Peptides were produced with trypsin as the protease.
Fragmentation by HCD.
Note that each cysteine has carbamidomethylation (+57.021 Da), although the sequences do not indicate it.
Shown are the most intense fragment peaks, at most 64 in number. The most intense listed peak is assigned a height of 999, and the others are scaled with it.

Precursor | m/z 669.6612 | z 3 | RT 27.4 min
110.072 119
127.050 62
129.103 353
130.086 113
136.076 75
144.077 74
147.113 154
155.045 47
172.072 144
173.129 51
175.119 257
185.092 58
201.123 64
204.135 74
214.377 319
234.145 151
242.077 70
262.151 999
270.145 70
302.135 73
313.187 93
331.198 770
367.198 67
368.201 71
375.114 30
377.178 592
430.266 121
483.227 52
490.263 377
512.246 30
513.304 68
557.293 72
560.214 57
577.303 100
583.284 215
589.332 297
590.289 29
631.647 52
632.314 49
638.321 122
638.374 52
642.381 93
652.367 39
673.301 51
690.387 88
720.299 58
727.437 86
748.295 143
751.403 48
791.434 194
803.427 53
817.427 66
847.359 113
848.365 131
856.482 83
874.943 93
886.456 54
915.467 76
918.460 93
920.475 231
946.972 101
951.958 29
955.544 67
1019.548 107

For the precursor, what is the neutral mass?
2005.962 Da, which is the difference m/z − 1.00728 multiplied by 3.

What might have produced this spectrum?
NGSDDQDKKVETLM[+15.9949]VPSK
Assignment confidence: 99%

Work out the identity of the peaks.
y1 (147.113), y2 (234.145), y3 (331.198), y4 (430.266), y5 (577.303), y6 (690.387), y7 (791.434), y8 (920.475), y9 (1019.548), y11++ (638.374), y14++ (817.427), y15++ (874.943), y16++ (918.460), y17++ (946.972), y17+++ (631.647), b2 (172.072), y1-H2O (129.103), y1-NH3 (130.086), y3-H2O (313.187), y5-CH4SO (513.304), y7-CH4SO (727.437), y8-CH4SO (856.482), y9-CH4SO (955.544), y13-NH3++ (751.403), y16-CH4SO++ (886.456), b2-NH3 (155.045), b3-NH3 (242.077), a2 (144.077), int(GSDD) (375.114)